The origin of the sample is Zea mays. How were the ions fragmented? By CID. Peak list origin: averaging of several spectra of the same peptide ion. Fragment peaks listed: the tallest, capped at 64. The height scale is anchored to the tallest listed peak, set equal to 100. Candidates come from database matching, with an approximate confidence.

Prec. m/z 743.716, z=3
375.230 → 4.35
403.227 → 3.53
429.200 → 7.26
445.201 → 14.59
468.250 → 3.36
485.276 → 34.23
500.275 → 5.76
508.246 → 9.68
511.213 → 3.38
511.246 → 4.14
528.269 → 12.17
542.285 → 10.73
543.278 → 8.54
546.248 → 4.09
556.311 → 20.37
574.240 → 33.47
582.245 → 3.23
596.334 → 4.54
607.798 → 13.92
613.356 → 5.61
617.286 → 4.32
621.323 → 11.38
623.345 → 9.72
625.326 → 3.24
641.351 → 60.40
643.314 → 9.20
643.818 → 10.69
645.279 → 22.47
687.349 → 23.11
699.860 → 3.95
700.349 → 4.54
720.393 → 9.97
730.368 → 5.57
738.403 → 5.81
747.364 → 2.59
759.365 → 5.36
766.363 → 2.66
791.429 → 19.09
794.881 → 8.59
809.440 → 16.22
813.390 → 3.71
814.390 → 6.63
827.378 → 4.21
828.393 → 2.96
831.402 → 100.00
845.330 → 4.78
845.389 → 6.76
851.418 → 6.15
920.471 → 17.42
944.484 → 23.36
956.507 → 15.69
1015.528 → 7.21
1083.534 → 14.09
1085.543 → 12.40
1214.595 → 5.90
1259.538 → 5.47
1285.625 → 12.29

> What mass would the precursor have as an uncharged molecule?
Subtract 1.00728 from the m/z and multiply the result by 3: 2228.126 Da.

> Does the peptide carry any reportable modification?
No, nothing to report.

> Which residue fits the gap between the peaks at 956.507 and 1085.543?
The spacing of 129.036 matches glutamate (E), whose residue mass is 129.043.

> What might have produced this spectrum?
VGSGQVIPAFEEAISGMAPGGVR
Confidence: 99%
Also possible: none

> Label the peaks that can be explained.
485.276 y5, 556.311 y6, 687.349 y7, 831.402 y9, 944.484 y10, 1015.528 y11, 794.881 y16(2+), 851.418 y17(2+), 429.200 b5, 528.269 b6, 641.351 b7, 738.403 b8, 809.440 b9, 956.507 b10, 1085.543 b11, 1214.595 b12, 1285.625 b13, 468.250 y5-17, 813.390 y9-18, 511.246 b6-17, 623.345 b7-18, 720.393 b8-18, 791.429 b9-18, 500.275 a6, 613.356 a7, 445.201 internal PAFE, 574.240 internal PAFEE, 645.279 internal PAFEEA

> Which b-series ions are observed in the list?
b5, b6, b7, b8, b9, b10, b11, b12 and b13.

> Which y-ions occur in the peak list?
y5, y6, y7, y9, y10, y11, y16 and y17.